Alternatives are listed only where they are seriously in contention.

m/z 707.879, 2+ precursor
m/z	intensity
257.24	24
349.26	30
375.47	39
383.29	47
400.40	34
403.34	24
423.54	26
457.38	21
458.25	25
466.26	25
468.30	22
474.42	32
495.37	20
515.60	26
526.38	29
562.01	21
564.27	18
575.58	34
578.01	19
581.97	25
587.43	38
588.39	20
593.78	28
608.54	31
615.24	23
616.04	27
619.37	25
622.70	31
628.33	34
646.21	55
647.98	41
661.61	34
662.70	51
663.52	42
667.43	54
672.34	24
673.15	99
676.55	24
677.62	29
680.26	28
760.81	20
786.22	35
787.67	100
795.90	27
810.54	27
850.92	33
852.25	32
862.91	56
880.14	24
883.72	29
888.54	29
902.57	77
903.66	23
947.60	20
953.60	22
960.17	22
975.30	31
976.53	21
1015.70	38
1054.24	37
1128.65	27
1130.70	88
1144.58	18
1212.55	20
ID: [+57.0215]-NLDLDSIIAEVR (confidence 55%); NLD[+57.0215]LDSIIAEVR (confidence 10%)
The peaks do not settle the modification site.
Assigned peaks for the leading candidate: {"a2 or y2-NH3": 257.24, "b3-NH3": 383.29, "b3": 400.40, "y3": 403.34, "y4-NH3": 457.38, "y4": 474.42, "b4-H2O": 495.37, "y5": 587.43, "y11++": 622.70, "b5": 628.33, "y7": 787.67, "b7-H2O": 810.54, "y8": 902.57, "y8 13C": 903.66, "y9": 1015.70, "y10": 1130.70}

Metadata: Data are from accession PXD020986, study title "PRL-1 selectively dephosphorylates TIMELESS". The analysed material came from Drosophila melanogaster. Experimental condition: strain: S2; material: cells, immunoprecipitated gel band. The protease used was trypsin. Instrument: LTQ Orbitrap Elite (fragmentation by CID). Fragment m/z values are accurate only to about 0.5.